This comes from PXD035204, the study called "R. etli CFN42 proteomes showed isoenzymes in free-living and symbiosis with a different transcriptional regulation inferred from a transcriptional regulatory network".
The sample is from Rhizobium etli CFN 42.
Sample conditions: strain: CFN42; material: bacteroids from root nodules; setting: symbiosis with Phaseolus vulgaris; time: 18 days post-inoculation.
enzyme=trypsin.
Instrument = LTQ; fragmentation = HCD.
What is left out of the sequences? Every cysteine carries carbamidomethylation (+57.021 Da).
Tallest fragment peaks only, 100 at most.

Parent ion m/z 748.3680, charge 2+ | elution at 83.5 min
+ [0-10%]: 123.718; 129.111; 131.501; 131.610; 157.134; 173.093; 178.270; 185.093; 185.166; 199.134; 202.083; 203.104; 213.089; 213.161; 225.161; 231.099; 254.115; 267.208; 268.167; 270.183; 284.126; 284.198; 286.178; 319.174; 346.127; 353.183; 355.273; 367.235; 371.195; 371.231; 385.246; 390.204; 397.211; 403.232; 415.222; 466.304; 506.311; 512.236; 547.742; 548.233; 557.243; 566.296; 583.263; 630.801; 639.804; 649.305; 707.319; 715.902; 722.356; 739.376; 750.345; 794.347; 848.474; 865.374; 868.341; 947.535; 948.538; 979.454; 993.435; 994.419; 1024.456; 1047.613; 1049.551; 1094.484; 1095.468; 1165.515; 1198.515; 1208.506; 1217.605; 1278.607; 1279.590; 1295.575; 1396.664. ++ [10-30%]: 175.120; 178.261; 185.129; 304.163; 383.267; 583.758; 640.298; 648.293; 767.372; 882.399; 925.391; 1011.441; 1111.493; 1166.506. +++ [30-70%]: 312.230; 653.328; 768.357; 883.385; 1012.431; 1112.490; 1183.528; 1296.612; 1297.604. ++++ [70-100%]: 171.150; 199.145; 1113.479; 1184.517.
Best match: VVIATEDN[Deamidated]SYVER
Certainty: strong, 90%
Close rivals: VVIATEDNSYVER selected as M+1, very weak, 10%
A deamidated peptide is hard to tell from a heavier isotope of the unmodified one.
PTMs: deamidation on N8 | Chemical formula: C64H102N16O25 | Theoretical neutral mass: 1494.7202 Da | Share of listed intensity explained: 65% | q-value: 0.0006 | Protein's organism: Rhizobium etli
Ions assigned (first sequence): {"157.134": "internal-IA-CO", "171.150": "a2", "173.093": "internal-AT", "175.120": "y1", "185.129": "internal-IA", "185.166": "internal-VI-CO", "199.145": "b2", "203.104": "internal-TE-CO", "213.089": "internal-TE-H2O", "213.161": "internal-VI", "231.099": "internal-TE", "268.167": "internal-IAT-H2O", "284.198": "internal-VIA", "286.178": "internal-IAT", "304.163": "y2", "312.230": "b3", "346.127": "internal-TED", "355.273": "a4", "383.267": "b4", "385.246": "internal-VIAT", "403.232": "y3", "415.222": "internal-IATE", "466.304": "b5-H2O", "548.233": "y9-H2O²⁺", "557.243": "y9²⁺", "566.296": "y4", "583.758": "y10-H2O²⁺", "640.298": "y11-H2O²⁺", "649.305": "y11²⁺", "653.328": "y5", "750.345": "y6-H2O", "768.357": "y6", "865.374": "y7-H2O", "883.385": "y7", "994.419": "y8-H2O", "1012.431": "y8", "1095.468": "y9-H2O", "1113.479": "y9", "1166.506": "y10-H2O", "1184.517": "y10", "1279.590": "y11-H2O", "1297.604": "y11", "1396.664": "y12"}